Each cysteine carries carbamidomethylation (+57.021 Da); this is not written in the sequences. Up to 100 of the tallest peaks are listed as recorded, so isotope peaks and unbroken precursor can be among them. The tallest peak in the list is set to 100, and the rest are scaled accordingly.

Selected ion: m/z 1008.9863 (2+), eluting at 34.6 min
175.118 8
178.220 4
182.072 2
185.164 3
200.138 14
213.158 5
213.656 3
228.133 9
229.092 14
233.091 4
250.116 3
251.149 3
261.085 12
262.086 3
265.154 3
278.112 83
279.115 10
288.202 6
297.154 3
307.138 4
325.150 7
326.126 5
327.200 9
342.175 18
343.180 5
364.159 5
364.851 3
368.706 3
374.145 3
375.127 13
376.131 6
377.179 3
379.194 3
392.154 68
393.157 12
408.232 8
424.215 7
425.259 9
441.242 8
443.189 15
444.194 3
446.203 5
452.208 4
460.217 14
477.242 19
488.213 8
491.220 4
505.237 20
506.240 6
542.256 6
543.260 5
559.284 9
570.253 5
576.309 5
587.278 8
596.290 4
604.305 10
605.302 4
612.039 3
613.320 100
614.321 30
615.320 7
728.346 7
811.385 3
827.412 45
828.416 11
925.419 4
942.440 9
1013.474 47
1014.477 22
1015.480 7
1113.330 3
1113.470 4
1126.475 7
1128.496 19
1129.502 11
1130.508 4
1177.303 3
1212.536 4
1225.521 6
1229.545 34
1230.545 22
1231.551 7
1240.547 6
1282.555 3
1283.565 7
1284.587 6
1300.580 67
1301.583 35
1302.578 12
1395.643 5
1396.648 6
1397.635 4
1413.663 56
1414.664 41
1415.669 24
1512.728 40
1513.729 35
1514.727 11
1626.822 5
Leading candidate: YNNIVIATDADVDGMHIR
P(correct): 99%
Lower-ranked matches: none close
Mods: none; Error: -7.6 ppm; Protein match: DNA topoisomerase (ATP-hydrolyzing) (Fjoh_2473, A5FH12); Location: 479-496; Taxon: Flavobacterium johnsoniae
Fragment annotation: 175.118 y1, 185.164 int. IV-CO, 200.138 int. NI-CO, 213.158 int. IV, 228.133 int. NI, 229.092 int. NN, 250.116 a2, 251.149 int. HI, 261.085 b2-NH3, 262.086 b2-NH3 M+1, 278.112 b2, 279.115 b2 M+1, 288.202 y2, 326.126 int. GMH, 327.200 int. NIV, 342.175 int. NNI, 343.180 int. NNI M+1, 364.159 a3, 374.145 b3-H2O, 375.127 b3-NH3, 376.131 b3-NH3 M+1, 392.154 b3, 393.157 b3 M+1, 408.232 y3-NH3, 425.259 y3, 441.242 int. NNIV, 477.242 a4, 488.213 b4-NH3, 505.237 b4, 506.240 b4 M+1, 576.309 a5, 587.278 b5-NH3, 596.290 y5-NH3, 604.305 b5, 613.320 y5, 614.321 y5 M+1, 615.320 y5 M+2, 728.346 y6, 827.412 y7, 828.416 y7 M+1, 925.419 y8-NH3, 942.440 y8, 1013.474 y9, 1014.477 y9 M+1, 1015.480 y9 M+2, 1128.496 y10, 1129.502 y10 M+1, 1130.508 y10 M+2, 1229.545 y11, 1230.545 y11 M+1, 1231.551 y11 M+2, 1283.565 y12-NH3, 1300.580 y12, 1301.583 y12 M+1, 1302.578 y12 M+2, 1396.648 y13-NH3, 1413.663 y13, 1414.664 y13 M+1, 1415.669 y13 M+2, 1512.728 y14, 1513.729 y14 M+1, 1514.727 y14 M+2

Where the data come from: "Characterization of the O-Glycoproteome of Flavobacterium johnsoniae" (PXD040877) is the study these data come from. The analysed material came from Flavobacterium johnsoniae UW101. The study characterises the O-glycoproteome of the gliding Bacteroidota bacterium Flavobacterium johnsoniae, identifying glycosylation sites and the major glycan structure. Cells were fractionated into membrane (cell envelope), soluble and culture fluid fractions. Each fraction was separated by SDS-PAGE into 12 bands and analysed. Sample details: strain: UW101; material: soluble fraction; extract: SDS-PAGE gel bands, trypsin digest. Cleavage enzyme: trypsin. Analysis was carried out on Orbitrap Fusion Lumos.